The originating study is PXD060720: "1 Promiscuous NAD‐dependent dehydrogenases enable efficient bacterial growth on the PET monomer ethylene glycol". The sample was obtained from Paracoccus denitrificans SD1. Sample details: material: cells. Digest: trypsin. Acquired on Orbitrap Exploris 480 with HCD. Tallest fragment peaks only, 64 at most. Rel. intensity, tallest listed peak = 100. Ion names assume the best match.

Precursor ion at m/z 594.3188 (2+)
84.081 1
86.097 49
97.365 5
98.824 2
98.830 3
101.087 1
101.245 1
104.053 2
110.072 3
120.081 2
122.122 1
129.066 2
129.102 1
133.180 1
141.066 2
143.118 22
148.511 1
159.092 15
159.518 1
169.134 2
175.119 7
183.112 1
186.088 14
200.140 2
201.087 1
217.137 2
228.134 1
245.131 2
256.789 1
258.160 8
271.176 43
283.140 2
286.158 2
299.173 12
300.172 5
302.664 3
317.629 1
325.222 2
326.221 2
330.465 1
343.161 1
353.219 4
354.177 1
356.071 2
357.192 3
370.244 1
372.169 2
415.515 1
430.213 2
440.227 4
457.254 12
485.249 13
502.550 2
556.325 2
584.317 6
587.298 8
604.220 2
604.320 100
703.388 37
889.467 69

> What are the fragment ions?
- y1, 175.119
- y5, 604.320
- y5++, 302.664
- y6, 703.388
- y7, 889.467
- b2, 129.066
- b3, 186.088
- b4, 299.173
- b5, 485.249
- b6, 584.317
- y5-NH3, 587.298
- a4, 271.176
- a5, 457.254
- a6, 556.325
- internal-GGI, 228.134
- internal-PAN, 283.140
- internal-IW, 300.172
- internal-GIW, 357.192
- imm L/I, 86.097
- imm F, 120.081
- imm W, 159.092

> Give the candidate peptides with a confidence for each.
AGGIWVPANFR
Reliability: 99%

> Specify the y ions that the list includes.
y1, y5, y6 and y7.

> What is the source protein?
AMP-dependent synthetase and ligase (Pden_4820, A1BBI7), residues 94 to 104.

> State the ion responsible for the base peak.
The ion observed at m/z 604.320 is y5. It represents the last 5 residues (PANFR), charge 1+.